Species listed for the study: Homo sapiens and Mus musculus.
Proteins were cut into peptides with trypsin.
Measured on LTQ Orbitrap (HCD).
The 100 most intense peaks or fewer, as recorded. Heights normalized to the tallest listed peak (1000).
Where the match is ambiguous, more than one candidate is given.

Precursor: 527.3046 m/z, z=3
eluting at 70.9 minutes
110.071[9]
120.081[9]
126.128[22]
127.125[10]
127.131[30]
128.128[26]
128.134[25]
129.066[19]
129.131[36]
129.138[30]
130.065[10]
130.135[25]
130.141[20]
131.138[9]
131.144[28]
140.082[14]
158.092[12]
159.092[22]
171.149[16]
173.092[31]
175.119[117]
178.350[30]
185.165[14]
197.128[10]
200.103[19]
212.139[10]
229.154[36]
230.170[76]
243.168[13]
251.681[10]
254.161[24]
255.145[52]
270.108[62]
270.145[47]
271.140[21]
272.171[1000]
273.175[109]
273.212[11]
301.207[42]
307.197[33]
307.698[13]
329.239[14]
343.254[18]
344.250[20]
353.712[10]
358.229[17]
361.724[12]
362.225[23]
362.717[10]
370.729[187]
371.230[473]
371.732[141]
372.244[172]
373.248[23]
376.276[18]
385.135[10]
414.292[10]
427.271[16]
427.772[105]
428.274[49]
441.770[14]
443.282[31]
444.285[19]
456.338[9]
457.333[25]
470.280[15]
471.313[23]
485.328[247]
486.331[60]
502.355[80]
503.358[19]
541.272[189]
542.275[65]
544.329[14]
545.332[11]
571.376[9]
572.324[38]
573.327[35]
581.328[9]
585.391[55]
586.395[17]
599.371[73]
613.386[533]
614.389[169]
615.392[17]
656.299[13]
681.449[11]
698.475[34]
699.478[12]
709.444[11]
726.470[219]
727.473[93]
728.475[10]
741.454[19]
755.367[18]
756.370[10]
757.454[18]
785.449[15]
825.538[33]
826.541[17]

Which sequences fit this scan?
(tmt)-AALQLVVDPGDPR [very high, 99%]

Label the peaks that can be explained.
mz,ion
126.13,reporter ion
127.13,reporter ion
127.13,reporter ion
128.13,reporter ion
128.13,reporter ion
129.13,reporter ion
129.14,reporter ion
130.14,reporter ion
130.14,reporter ion
131.14,reporter ion
131.14,reporter ion
158.09,y1-NH3
175.12,y1
230.17,whole tag
254.16,y2-H2O
255.15,y2-NH3
270.11,int(DPG)
271.14,y5²⁺
272.17,y2
273.18,y2+i
273.21,a1
301.21,b1
344.25,a2
372.24,b2
373.25,b2+i
385.14,int(DPGD)
457.33,a3
485.33,b3
486.33,b3+i
541.27,y5
542.28,y5+i
585.39,a4
586.40,a4+i
613.39,b4
614.39,b4+i
615.39,b4+2i
656.30,y6
698.48,a5
699.48,a5+i
709.44,b5-NH3
726.47,b5
727.47,b5+i
728.48,b5+2i
755.37,y7
756.37,y7+i
825.54,b6
826.54,b6+i

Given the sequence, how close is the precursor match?
Theoretical m/z 527.3050; mass error -0.8 ppm.

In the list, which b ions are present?
b1, b2, b3, b4, b5 and b6.